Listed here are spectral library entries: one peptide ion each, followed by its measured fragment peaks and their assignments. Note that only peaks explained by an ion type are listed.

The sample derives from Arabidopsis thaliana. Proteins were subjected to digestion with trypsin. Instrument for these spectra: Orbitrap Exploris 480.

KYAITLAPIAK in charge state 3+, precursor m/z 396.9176
129.101 999 y1-H2O+
136.077 88 immonium Y
147.113 493 y1+
214.647 270 y4++
218.150 540 y2+
331.236 151 y3+
428.288 572 y4+
476.290 166 b4+
499.324 276 y5+
559.331 465 b5-H2O+
577.335 251 b5+
P(correct): 99%

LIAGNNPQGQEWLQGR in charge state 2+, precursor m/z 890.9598
101.071 15 immonium Q
159.092 15 immonium W
172.072 11 internal-GN
175.120 26 y1+
199.180 147 a2+
227.175 100 b2+
232.140 114 y2+
243.108 37 internal-AGN
286.116 11 internal-GNN
298.214 15 b3+
326.145 13 internal-NNP
343.172 13 y3-NH3+
357.151 51 internal-AGNN
360.200 107 y3+
473.282 97 y4+
566.296 52 b6-NH3+
659.363 122 y5+
788.407 112 y6+
916.466 65 y7+
973.482 314 y8+
1101.541 88 y9+
1181.573 50 y10-NH3+
1198.595 999 y10+
1312.632 125 y11+
1426.691 43 y12+
1483.717 74 y13+
1554.733 84 y14+
P(correct): 99%

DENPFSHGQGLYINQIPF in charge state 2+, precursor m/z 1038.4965
101.070 64 immonium Q
110.071 60 immonium H
120.081 57 immonium F
136.075 175 immonium Y
228.134 43 internal-IN
243.109 183 internal-NQ
249.160 47 internal-LY-CO
263.139 999 y2+
277.154 38 internal-LY
376.224 31 y3+
519.259 45 internal-YINQ
809.321 45 b7-H2O+
827.334 78 b7+
1012.408 139 b9+
1069.434 121 b10+
1154.529 67 a11+
1164.508 34 b11-H2O+
1182.517 398 b11+
1317.585 66 a12+
1345.581 371 b12+
1458.669 198 b13+
1572.701 89 b14+
1700.765 333 b15+
1785.849 34 a16+
1813.844 64 b16+
P(correct): 99%

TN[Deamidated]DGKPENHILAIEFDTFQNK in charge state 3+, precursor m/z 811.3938
110.070 395 immonium H
120.081 692 immonium F
147.114 279 y1+
186.124 103 internal-GK
261.153 155 y2+
332.108 160 b3+
478.206 98 internal-PENH
536.282 135 y4+
591.287 168 internal-PENHI
637.332 320 y5+
752.363 209 y6+
857.374 136 b8+
899.429 409 y7+
966.432 112 a9+
976.415 191 b9-H2O+
994.422 999 b9+
1028.472 477 y8+
1079.510 516 a10+
1107.510 535 b10+
1141.561 282 y9+
1212.591 522 y10+
1220.597 337 b11+
1291.627 510 b12+
1325.681 645 y11+
1533.749 179 b14+
1915.956 219 y16+
P(correct): 95%